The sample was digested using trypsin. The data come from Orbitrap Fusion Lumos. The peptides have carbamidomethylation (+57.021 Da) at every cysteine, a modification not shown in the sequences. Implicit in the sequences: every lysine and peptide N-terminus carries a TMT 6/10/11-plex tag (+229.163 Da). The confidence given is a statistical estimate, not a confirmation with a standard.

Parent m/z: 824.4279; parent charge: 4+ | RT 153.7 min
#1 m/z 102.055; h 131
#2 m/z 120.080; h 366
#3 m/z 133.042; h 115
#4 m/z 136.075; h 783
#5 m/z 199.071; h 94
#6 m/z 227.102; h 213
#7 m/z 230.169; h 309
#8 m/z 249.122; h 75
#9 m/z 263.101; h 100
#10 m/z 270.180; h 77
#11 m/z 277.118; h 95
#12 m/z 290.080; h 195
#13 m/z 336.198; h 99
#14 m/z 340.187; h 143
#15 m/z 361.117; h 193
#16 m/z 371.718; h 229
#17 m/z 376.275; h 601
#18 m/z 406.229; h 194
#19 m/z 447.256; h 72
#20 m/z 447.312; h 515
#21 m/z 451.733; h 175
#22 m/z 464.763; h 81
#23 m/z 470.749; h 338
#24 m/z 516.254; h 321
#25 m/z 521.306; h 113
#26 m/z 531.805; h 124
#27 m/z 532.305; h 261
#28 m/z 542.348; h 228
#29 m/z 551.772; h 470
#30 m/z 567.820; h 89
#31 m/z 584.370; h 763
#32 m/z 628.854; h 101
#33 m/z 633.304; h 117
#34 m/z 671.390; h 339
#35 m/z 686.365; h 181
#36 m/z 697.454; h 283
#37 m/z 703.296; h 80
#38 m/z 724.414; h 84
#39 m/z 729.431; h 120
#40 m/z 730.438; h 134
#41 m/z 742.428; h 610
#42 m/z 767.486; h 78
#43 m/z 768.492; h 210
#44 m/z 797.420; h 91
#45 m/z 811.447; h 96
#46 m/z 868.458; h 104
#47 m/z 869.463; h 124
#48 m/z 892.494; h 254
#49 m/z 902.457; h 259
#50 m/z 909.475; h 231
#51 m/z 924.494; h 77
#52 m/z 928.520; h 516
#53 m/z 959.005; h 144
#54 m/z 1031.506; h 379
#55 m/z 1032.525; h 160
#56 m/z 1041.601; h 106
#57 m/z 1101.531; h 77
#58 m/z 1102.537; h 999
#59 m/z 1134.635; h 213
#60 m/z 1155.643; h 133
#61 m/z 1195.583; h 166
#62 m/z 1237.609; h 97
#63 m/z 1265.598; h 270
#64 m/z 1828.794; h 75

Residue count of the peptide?
Its length is 25 residues.

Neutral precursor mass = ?
Multiplying (m/z − 1.00728) by 4 gives a neutral mass of 3293.682 Da.

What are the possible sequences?
ALQEACEAYLVGLFEDTNLCAIHAK
Confidence: near certain

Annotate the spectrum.
376.28 is y1 +K | 447.31 is y2 +A | 584.37 is y3 +H | 697.45 is y4 +I | 768.49 is y5 +A | 928.52 is y6 +C | 464.76 is y6²⁺ | 1041.60 is y7 +L | 521.31 is y7²⁺ | 1155.64 is y8 +N | 628.85 is y9²⁺ +T | 686.37 is y10²⁺ +D | 909.48 is y14²⁺ | 959.01 is y15²⁺ +V | 542.35 is b3 +ALQ | 671.39 is b4 +E | 742.43 is b5 +A | 902.46 is b6 +C | 1031.51 is b7 +E | 1102.54 is b8 +A | 1265.60 is b9 +Y | 724.41 is b5-H2O | 1237.61 is a9 | 249.12 is internal FE-CO | 270.18 is internal LVG | 277.12 is internal FE | 290.08 is internal CE | 361.12 is internal EAC | 447.26 is internal AYLV | 102.06 is imm E | 120.08 is imm F | 133.04 is imm C(cam) | 136.08 is imm Y | 230.17 is intact tag

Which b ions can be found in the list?
b3, b4, b5, b6, b7, b8 and b9.

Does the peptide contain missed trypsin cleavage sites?
None were missed.

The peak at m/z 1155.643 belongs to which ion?
Assignment for m/z 1155.643: y8, i.e. the last 8 residues (NLCAIHAK), charge 1+.

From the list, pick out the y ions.
y1, y2, y3, y4, y5, y6, y7, y8, y9, y10, y14 and y15.